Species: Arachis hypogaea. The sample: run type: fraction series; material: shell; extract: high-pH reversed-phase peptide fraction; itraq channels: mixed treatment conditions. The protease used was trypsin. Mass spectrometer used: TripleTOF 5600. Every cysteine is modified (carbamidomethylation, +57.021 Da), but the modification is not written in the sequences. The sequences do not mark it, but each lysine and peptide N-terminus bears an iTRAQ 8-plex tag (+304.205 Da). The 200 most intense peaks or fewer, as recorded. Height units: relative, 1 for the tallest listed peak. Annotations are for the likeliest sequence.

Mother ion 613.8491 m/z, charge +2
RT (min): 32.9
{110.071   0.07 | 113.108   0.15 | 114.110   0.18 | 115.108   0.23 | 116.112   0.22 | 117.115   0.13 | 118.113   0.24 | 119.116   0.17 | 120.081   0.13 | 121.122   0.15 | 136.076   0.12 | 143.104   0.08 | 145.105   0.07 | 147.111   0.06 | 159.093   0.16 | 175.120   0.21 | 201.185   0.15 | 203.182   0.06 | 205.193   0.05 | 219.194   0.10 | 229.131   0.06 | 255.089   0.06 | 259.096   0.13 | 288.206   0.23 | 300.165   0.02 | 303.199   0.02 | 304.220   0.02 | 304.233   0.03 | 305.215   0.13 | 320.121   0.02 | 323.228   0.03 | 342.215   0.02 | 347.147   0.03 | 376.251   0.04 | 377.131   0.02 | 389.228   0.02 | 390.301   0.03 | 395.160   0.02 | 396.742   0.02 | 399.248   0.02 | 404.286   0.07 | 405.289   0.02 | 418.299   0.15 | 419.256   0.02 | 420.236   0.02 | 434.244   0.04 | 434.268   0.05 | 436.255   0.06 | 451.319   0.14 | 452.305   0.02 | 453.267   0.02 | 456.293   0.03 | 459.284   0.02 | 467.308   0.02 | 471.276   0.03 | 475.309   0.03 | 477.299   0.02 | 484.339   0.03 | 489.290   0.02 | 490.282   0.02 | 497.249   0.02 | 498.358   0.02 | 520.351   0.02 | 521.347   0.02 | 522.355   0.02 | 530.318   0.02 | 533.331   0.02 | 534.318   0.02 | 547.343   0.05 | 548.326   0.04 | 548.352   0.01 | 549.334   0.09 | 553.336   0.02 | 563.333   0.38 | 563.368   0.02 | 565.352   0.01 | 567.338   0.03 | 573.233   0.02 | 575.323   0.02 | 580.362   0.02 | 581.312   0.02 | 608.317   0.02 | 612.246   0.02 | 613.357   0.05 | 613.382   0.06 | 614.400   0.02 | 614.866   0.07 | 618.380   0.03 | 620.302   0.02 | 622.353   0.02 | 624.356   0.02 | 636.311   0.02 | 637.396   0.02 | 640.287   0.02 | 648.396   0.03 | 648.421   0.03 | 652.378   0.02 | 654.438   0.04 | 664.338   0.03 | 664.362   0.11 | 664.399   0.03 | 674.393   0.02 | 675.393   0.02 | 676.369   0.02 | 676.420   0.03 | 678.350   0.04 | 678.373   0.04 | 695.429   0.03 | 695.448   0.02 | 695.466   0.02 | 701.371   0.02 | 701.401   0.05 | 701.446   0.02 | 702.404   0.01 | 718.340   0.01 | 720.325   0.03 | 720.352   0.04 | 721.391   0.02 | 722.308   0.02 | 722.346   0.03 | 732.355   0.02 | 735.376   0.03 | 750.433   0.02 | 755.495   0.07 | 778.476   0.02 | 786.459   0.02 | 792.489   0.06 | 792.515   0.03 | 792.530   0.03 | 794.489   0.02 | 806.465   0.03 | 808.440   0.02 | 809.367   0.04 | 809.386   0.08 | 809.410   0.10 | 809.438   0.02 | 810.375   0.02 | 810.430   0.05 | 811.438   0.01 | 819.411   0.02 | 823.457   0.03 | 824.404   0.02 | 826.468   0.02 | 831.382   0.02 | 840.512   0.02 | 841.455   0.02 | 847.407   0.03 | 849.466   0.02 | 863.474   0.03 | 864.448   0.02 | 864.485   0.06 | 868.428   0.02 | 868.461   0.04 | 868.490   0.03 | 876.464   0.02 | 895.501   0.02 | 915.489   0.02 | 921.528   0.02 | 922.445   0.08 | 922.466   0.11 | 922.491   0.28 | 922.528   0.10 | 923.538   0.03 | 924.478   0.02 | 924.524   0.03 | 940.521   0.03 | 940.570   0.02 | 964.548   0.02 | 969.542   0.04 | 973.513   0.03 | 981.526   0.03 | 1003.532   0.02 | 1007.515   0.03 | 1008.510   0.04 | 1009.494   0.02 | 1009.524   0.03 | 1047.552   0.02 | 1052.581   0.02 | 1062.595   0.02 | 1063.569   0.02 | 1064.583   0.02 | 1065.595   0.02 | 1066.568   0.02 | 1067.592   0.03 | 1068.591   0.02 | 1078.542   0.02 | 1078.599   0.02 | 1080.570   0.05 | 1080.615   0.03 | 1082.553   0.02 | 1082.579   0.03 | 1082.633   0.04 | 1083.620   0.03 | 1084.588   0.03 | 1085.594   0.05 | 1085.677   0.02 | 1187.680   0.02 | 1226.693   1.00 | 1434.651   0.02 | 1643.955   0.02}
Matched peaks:
175.120 y1
563.333 y5
678.350 y6
809.386 y7
418.299 b1
549.334 b2
664.362 b3
868.461 b5
981.526 b6
1052.581 b7
229.131 y2-NH3
342.215 y3-NH3
390.301 a1
521.347 a2
113.108 reporter ion
114.110 reporter ion
115.108 reporter ion
116.112 reporter ion
117.115 reporter ion
118.113 reporter ion
119.116 reporter ion
121.122 reporter ion
Putative peptide: IMDFGLAR
Certainty: tentative, 50%
Could also be: LMDFGLAR, tentative, 50%
The I/L forms fit the peaks equally well.
Measured neutral mass: 1225.684 Da